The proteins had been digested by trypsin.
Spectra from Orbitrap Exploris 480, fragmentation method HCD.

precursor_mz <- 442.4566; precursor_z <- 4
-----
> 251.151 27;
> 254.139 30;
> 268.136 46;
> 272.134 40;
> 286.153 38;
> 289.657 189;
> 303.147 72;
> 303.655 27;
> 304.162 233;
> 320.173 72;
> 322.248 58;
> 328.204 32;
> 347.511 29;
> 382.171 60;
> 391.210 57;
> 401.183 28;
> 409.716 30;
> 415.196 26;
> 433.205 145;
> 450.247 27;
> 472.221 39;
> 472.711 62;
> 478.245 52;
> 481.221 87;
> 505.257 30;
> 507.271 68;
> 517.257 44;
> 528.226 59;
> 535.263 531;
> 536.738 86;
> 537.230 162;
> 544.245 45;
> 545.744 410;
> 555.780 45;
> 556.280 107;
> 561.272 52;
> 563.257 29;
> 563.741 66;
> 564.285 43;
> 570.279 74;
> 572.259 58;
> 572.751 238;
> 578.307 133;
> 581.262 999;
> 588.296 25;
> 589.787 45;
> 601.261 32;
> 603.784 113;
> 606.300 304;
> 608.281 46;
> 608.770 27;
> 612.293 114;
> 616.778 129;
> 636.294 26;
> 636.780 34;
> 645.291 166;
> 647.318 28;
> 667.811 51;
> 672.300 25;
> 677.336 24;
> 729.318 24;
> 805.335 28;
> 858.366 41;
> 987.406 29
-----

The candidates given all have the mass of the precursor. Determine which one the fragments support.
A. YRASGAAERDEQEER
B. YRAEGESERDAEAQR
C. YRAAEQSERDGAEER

Option A, YRASGAAERDEQEER.

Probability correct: 0.99
Explained peaks:
  304.162 y2
  433.205 y3
  805.335 y6
  481.221 y7^2
  545.744 y8^2
  581.262 y9^2
  616.778 y10^2
  645.291 y11^2
  320.173 b2
  391.210 b3
  478.245 b4
  535.263 b5
  268.136 b5^2
  606.300 b6
  303.655 b6^2
  677.336 b7
  603.784 b11^2
  667.811 b12^2
  286.153 y2-H2O
  415.196 y3-H2O
  272.134 y4-H2O^2
  672.300 y5-H2O
  472.221 y7-H2O^2
  472.711 y7-NH3^2
  536.738 y8-H2O^2
  537.230 y8-NH3^2
  572.259 y9-H2O^2
  572.751 y9-NH3^2
  636.780 y11-NH3^2
  303.147 b2-NH3
  517.257 b5-H2O
  588.296 b6-H2O
  450.247 a4
  507.271 a5
  578.307 a6